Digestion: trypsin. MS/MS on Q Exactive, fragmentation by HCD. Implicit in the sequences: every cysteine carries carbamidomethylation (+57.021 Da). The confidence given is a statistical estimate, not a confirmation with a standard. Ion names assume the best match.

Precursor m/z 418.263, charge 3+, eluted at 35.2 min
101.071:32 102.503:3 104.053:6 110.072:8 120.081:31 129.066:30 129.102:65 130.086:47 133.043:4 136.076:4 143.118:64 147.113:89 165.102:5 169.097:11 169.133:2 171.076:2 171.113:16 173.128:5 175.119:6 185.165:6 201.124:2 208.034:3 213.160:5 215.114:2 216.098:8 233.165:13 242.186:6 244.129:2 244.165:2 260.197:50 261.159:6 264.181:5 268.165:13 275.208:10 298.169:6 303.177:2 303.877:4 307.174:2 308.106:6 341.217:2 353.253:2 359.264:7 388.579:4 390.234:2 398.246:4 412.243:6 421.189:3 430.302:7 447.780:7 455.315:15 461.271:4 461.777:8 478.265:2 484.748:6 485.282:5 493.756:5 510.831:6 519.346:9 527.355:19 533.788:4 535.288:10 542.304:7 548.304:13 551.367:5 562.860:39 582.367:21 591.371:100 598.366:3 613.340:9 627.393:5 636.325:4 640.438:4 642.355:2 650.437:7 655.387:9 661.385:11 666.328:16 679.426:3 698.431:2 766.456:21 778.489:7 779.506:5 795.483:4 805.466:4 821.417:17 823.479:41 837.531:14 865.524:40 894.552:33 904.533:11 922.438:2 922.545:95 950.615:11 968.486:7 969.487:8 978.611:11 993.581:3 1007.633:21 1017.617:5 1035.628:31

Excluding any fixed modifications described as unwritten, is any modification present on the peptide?
No, none.

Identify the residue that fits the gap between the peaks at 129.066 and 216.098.
Gap 87.032: serine (S), residue mass 87.032.

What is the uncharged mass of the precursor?
1251.767 Da, which is the difference m/z − 1.00728 multiplied by 3.

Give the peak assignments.
101.07,a2
129.07,b2
129.10,y1-H2O
130.09,y1-NH3
143.12,internal-AV-CO
147.11,y1
169.10,internal-PA
171.11,internal-AV
185.17,internal-VI-CO
213.16,internal-VI
216.10,b3
242.19,y2-H2O
260.20,y2
264.18,y5 2+
268.17,internal-PAV
298.17,b6-H2O 2+
307.17,b6 2+
359.26,y3
412.24,b8 2+
430.30,y4
455.32,y8 2+
485.28,internal-SQIR
510.83,y9-NH3 2+
519.35,y9 2+
527.36,y5
562.86,y10 2+
582.37,y11-H2O 2+
591.37,y11 2+
613.34,b6
640.44,y6
779.51,y7-NH3
795.48,a8
805.47,b8-H2O
823.48,b8
993.58,b10

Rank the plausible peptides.
AGSQIRIPAVIK - 0.99

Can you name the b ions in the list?
b2, b3, b6, b8 and b10.

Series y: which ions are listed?
y1, y2, y3, y4, y5, y6, y8, y9, y10 and y11.

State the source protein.
Titin (TTN, Q8WZ42), residues 16751 to 16762.